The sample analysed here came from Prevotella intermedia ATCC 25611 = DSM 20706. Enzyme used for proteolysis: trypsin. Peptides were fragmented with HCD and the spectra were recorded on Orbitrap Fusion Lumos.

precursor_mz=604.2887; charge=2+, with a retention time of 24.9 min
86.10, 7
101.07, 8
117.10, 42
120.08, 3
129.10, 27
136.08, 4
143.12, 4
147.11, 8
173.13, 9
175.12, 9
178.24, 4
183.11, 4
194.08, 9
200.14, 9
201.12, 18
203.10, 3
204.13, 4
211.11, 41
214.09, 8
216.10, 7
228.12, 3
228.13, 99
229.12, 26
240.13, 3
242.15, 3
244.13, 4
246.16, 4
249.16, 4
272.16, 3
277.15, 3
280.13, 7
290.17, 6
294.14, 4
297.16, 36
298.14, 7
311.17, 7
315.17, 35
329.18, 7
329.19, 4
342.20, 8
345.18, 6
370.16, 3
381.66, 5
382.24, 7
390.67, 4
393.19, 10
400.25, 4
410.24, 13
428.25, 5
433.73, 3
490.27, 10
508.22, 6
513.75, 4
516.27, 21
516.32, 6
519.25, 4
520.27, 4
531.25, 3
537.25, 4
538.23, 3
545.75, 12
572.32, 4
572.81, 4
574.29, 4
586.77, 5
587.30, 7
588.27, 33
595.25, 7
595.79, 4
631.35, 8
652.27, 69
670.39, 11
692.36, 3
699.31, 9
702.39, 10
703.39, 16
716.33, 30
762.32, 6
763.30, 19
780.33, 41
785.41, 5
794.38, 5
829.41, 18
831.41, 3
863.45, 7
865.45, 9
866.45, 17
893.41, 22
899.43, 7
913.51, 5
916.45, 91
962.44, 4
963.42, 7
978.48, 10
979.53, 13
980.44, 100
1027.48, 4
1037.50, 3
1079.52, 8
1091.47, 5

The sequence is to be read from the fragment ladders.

The neutral mass is 1206.563 Da for the 2+ precursor at m/z 604.2887.

The y ions, taken from the C-terminus, build up from water plus a proton (19.018):
y1 175.12: +156.10 = R
y2 246.16: +71.04 = A
y3 393.19: +147.03 = M(+15.99)
y4 508.22: +115.03 = D
y5 595.25: +87.03 = S
y6 652.27: +57.02 = G
y7 780.33: +128.06 = Q
y8 893.41: +113.08 = L/I
y9 980.44: +87.03 = S
The gap from the last y ion to the whole peptide (MH+) is 227.13, which corresponds to a gap consistent with A + R, or L/I + N, or Q + V

Reading the b ions from the N-terminus, with a proton (1.007) as the start:
b2 228.13: +227.12 = a gap consistent with A + R, or L/I + N, or Q + V
b3 315.17: +87.04 = S
b4 428.25: +113.08 = L/I

Together the steps give (227.12 Da)SLQGSDM[Oxidation]AR, with each open stretch written as its mass. L stands for leucine or isoleucine, which have the same mass.

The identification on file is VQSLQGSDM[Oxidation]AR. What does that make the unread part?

- VQ: calculated 227.127, observed 227.12
Peptide mass: 1206.566 Da (calculated).

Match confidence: firm, 99%
Matched peaks: 175.12 is y1+, 246.16 is y2+, 393.19 is y3+, 508.22 is y4+, 595.25 is y5+, 652.27 is y6+, 780.33 is y7+, 390.67 is y7++, 893.41 is y8+, 980.44 is y9+, 228.13 is b2+, 315.17 is b3+, 428.25 is b4+, 329.19 is y3-CH4SO+, 531.25 is y5-CH4SO+, 588.27 is y6-CH4SO+, 716.33 is y7-CH4SO+, 762.32 is y7-H2O+, 763.30 is y7-NH3+, 381.66 is y7-H2O++, 829.41 is y8-CH4SO+, 916.45 is y9-CH4SO+, 963.42 is y9-NH3+, 1091.47 is y10-NH3+, 545.75 is y10-H2O++, 211.11 is b2-NH3+, 297.16 is b3-H2O+, 298.14 is b3-NH3+, 410.24 is b4-H2O+, 200.14 is a2+, 400.25 is a4+, 173.13 is int(SL-CO), 183.11 is int(SL-H2O), 201.12 is int(SL), 216.10 is int(QS), 242.15 is int(LQ), 311.17 is int(QSL-H2O), 329.18 is int(QSL), 86.10 is L/I immonium, 101.07 is Q immonium